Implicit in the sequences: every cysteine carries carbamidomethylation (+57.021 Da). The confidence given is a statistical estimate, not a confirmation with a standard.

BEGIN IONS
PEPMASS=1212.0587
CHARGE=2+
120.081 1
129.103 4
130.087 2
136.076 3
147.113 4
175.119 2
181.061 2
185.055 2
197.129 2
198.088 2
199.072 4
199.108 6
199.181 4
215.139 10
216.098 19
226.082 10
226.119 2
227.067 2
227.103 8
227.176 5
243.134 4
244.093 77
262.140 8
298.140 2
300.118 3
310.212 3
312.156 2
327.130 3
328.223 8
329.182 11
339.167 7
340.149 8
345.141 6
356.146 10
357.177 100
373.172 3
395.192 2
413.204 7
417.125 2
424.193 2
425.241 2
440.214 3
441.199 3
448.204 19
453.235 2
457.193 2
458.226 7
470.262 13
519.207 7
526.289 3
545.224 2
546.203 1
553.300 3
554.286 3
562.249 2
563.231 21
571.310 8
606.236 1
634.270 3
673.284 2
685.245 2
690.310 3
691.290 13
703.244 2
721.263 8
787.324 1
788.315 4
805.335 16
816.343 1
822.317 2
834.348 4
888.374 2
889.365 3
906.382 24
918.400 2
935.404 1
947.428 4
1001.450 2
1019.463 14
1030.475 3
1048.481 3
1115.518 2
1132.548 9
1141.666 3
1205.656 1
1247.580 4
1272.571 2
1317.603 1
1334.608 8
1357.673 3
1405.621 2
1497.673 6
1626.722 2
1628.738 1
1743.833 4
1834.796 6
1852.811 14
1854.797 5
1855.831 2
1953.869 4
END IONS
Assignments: y1 = 147.113; y2 = 262.140; y4 = 448.204; y5 = 563.231; y6 = 634.270; y7 = 691.290; y8 = 805.335; y9 = 906.382; y10 = 1019.463; y11 = 1132.548; y12 = 1247.580; y13 = 1334.608; y14 = 1497.673; y15 = 1626.722; y17 = 1852.811; y18 = 1953.869; b2 = 244.093; b3 = 357.177; b4 = 470.262; b5 = 571.310; y1-H2O = 129.103; y1-NH3 = 130.087; y3-H2O = 373.172; y5-H2O = 545.224; y5-NH3 = 546.203; y7-H2O = 673.284; y8-H2O = 787.324; y9-H2O = 888.374; y10-H2O = 1001.450; y11-NH3 = 1115.518; y17-H2O = 1834.796; y17-NH3++ = 918.400; b2-H2O = 226.082; b2-NH3 = 227.067; b3-H2O = 339.167; b3-NH3 = 340.149; b4-NH3 = 453.235; b5-H2O = 553.300; b5-NH3 = 554.286; a2 = 216.098; a3 = 329.182; int(LT-H2O) = 197.129; int(TP) = 199.108; int(LL-CO) = 199.181; int(LT) = 215.139; int(PE) = 227.103; int(LL) = 227.176; int(EL) = 243.134; int(LLT-H2O) = 310.212; int(LLT) = 328.223; int(PEE) = 356.146; int(N(+0.98)GED) = 417.125; int(TPEE) = 457.193; int(PEEY) = 519.207; immonium Y = 136.076
Peptide matches: {"NELLTPEEYSDLLTNGAN(+0.98)GEDK": 0.99}
Elemental formula: C102H159N25O43
Calculated monoisotopic mass: 2422.1024 Da
Matched intensity: 81%
Cleavages seen: 18 of 21
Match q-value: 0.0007
From protein: Protein Abitram (LOC118278203, A0A9R0DH71)
Residues: 162-183
Species: Spodoptera frugiperda
Precursor neutral mass: 2422.103 Da

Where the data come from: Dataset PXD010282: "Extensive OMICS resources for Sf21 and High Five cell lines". Species listed for the study: Spodoptera frugiperda and Trichoplusia ni. Conditions of this sample: strain: Sf21; material: cells; extract: tryptic peptides, high pH reversed-phase prefractionated; method: MaxQuant Andromeda peak list, HCD FTMS. The protease here was trypsin. Fragment peaks have been charge-reduced to 1+ wherever their charge could be determined.